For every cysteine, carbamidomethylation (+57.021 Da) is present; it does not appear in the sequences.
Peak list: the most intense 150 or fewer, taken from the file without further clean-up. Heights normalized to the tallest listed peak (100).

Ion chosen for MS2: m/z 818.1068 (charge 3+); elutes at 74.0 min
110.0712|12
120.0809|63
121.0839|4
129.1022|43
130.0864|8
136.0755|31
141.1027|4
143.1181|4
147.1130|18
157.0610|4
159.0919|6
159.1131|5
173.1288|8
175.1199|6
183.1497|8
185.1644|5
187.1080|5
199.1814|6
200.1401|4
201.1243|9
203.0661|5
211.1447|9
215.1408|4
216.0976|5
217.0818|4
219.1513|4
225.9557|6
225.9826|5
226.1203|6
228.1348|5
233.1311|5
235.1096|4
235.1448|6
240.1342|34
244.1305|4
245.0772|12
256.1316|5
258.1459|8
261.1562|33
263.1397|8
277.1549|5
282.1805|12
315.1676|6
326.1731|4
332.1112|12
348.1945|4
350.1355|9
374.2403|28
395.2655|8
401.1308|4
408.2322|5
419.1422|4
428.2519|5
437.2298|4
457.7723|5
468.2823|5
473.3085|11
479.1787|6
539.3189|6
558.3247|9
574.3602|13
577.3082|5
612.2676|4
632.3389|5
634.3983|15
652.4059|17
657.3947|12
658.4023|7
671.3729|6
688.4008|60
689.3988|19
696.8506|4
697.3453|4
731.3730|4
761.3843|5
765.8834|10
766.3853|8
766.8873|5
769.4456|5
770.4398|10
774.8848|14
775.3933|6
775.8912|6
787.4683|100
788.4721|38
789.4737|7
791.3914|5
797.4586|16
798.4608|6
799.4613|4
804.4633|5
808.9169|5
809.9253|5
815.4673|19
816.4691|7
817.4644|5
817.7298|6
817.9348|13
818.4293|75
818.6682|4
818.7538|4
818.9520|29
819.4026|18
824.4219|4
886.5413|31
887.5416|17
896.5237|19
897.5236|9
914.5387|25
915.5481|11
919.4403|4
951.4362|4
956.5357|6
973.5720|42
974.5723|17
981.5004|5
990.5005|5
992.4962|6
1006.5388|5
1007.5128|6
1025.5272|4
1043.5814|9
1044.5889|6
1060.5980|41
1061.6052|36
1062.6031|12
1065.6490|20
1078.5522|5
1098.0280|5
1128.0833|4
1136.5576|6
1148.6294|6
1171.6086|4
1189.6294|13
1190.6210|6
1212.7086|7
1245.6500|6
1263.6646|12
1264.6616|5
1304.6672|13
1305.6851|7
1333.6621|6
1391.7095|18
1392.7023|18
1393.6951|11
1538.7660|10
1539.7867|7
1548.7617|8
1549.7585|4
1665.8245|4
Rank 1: EKPLALYVFSDESSVVNTVLNK, 99%
PTMs: none
Molecular formula: C111H178N26O36
Bonds covered: 19 of 21
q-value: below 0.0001
Observed mass: 2451.299 Da
Fragment annotation: 147.1130: y1 | 261.1562: y2 | 374.2403: y3 | 473.3085: y4 | 574.3602: y5 | 688.4008: y6 | 787.4683: y7 | 886.5413: y8 | 973.5720: y9 | 1060.5980: y10 | 1189.6294: y11 | 1304.6672: y12 | 1391.7095: y13 | 1538.7660: y14 | 258.1459: b2 | 468.2823: b4 | 539.3189: b5 | 652.4059: b6 | 815.4673: b7 | 408.2322: b7²⁺ | 914.5387: b8 | 457.7723: b8²⁺ | 1148.6294: b10 | 1263.6646: b11 | 632.3389: b11²⁺ | 696.8506: b12²⁺ | 1665.8245: b15 | 990.5005: b18²⁺ | 129.1022: y1-H2O | 130.0864: y1-NH3 | 244.1305: y2-NH3 | 671.3729: y6-NH3 | 769.4456: y7-H2O | 770.4398: y7-NH3 | 956.5357: y9-NH3 | 761.3843: y14-NH3²⁺ | 240.1342: b2-H2O | 634.3983: b6-H2O | 797.4586: b7-H2O | 896.5237: b8-H2O | 1043.5814: b9-H2O | 1245.6500: b11-H2O | 731.3730: b13-H2O²⁺ | 1548.7617: b14-H2O | 774.8848: b14-H2O²⁺ | 824.4219: b15-H2O²⁺ | 981.5004: b18-H2O²⁺ | 159.1131: internal-SV-CO | 173.1288: internal-TV-CO | 183.1497: internal-PL-CO | 187.1080: internal-SV | 200.1401: internal-LN-CO | 201.1243: internal-TV | 203.0661: internal-SD | 211.1447: internal-PL | 216.0976: internal-NT | 217.0818: internal-ES | 228.1348: internal-LN | 235.1096: internal-FS | 235.1448: internal-YV-CO | 245.0772: internal-DE | 263.1397: internal-YV | 277.1549: internal-LY | 282.1805: internal-PLA | 315.1676: internal-VNT | 332.1112: internal-SDE | 348.1945: internal-ALY | 350.1355: internal-FSD | 395.2655: internal-PLAL | 419.1422: internal-SDES | 428.2519: internal-NTVL | 479.1787: internal-FSDE | 657.3947: internal-PLALYV | 120.0809: Imm-F | 136.0755: Imm-Y | 121.0839: Imm-F isotope | 658.4023: internal-PLALYV isotope | 689.3988: y6 isotope | 775.3933: b14-H2O²⁺ isotope | 775.8912: b14-H2O²⁺ 2nd isotope | 788.4721: y7 isotope | 789.4737: y7 2nd isotope | 798.4608: b7-H2O isotope | 799.4613: b7-H2O 2nd isotope | 816.4691: b7 isotope | 887.5416: y8 isotope | 897.5236: b8-H2O isotope | 915.5481: b8 isotope | 974.5723: y9 isotope | 1044.5889: b9-H2O isotope | 1061.6052: y10 isotope | 1062.6031: y10 2nd isotope | 1264.6616: b11 isotope | 1392.7023: y13 isotope | 1393.6951: y13 2nd isotope | 1549.7585: b14-H2O isotope

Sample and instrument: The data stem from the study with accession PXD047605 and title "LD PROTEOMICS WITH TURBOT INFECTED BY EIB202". The biological source of the sample is Scophthalmus maximus. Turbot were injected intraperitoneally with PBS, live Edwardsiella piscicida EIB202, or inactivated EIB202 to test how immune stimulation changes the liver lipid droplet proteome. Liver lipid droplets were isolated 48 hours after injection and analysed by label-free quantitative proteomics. Sample conditions: material: liver lipid droplets; time: 48 hours post-injection; treatment: PBS injection (control). The protease here was trypsin. Instrument: Q Exactive HF, HCD.